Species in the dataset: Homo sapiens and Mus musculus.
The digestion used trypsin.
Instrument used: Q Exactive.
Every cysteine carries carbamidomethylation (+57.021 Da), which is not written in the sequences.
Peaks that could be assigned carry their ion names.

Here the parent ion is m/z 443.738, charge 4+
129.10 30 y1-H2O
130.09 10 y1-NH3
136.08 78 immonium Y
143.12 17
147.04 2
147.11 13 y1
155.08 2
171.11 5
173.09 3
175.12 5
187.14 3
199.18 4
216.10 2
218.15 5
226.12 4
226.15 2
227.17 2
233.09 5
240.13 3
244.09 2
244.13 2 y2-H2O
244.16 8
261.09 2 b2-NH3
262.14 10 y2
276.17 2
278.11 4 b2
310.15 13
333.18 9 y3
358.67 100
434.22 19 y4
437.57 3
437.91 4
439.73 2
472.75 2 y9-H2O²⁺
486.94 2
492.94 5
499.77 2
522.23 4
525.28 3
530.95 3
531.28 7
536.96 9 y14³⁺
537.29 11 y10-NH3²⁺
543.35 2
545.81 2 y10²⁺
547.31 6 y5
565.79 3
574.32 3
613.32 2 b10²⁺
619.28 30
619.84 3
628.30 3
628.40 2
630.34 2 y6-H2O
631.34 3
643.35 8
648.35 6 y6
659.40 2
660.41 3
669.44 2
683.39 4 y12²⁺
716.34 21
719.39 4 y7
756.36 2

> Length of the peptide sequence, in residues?
Residue count: 15.

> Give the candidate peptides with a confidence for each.
1. YNEKFKDKATLTADK | high

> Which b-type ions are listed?
b2 and b10.

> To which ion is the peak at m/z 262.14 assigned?
The ion observed at m/z 262.14 is y2. It represents the last 2 residues (DK), charge 1+.

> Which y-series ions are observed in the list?
y1, y2, y3, y4, y5, y6, y7, y10, y12 and y14.

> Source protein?
Immunoglobulin heavy variable 1-62-2 (Ighv1-62-2, A0A0A6YXZ4, Mus musculus), residues 79 to 93 (not unique: other genes encoding it, 6).